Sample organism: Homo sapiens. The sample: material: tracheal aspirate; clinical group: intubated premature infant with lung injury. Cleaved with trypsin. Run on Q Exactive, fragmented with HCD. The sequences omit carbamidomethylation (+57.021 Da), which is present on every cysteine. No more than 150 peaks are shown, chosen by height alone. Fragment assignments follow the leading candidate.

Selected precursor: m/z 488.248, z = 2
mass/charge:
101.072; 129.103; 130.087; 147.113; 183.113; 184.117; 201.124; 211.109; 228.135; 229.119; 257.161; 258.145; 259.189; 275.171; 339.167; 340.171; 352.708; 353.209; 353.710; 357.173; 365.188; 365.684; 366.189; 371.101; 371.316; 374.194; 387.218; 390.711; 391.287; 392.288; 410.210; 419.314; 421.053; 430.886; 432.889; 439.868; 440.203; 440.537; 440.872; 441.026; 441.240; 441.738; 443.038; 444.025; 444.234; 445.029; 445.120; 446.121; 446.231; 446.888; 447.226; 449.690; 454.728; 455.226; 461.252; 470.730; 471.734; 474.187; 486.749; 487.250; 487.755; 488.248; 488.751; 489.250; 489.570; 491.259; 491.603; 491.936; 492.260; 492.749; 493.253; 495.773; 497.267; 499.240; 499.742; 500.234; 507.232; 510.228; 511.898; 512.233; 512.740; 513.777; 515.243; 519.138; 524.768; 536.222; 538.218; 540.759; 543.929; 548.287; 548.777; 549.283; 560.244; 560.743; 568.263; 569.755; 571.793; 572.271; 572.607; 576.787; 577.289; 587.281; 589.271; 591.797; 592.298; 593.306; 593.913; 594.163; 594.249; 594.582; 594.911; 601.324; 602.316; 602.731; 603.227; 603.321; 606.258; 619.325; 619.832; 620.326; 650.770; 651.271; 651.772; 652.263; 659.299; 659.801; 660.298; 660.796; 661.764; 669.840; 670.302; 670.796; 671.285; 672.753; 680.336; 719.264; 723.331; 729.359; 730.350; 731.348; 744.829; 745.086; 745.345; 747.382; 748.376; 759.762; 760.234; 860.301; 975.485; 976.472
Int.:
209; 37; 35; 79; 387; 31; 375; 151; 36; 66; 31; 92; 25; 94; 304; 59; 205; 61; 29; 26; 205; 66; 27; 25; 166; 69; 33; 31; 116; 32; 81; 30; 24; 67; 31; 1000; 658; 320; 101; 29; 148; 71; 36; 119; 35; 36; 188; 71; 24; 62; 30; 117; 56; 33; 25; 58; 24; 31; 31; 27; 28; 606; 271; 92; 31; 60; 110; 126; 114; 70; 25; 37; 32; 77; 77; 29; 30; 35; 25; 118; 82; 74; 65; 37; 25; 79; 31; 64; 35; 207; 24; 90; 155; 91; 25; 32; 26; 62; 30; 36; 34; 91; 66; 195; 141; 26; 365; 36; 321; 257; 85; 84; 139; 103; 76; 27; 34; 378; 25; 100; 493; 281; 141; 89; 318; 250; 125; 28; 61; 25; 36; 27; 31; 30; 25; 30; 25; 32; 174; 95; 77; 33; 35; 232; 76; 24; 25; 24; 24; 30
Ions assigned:
ion	m/z
imm. Q	101.072
y_1-H2O	129.103
y_1-NH3	130.087
y_1	147.113
a_2	201.124
b_2-H2O	211.109
b_2	229.119
y_2-H2O	257.161
y_2-NH3	258.145
y_2	275.171
b_3-H2O	339.167
b_3-H2O M+1	340.171
b_3	357.173
y_6-H2O(2+)	365.188
y_6-NH3(2+)	365.684
y_6-NH3(2+) M+1	366.189
y_6(2+)	374.194
b_4-H2O	410.210
y_3-NH3	444.234
y_3	461.252
a_5	487.250
parent(2+)	488.248
parent(2+) M+1	488.751
parent(2+) M+2	489.250
b_5	515.243
y_4	548.287
y_5-H2O	601.324
y_5	619.325
y_5 M+1	620.326
y_6-H2O	729.359
y_6-NH3	730.350
y_6-NH3 M+1	731.348
y_6	747.382
Putative IDs: {"EVQASWQK": 0.99}
Mods: none | Share of listed intensity explained: 29% | Precursor neutral mass: 974.481 Da | Residues the ladder does not order: E1-V2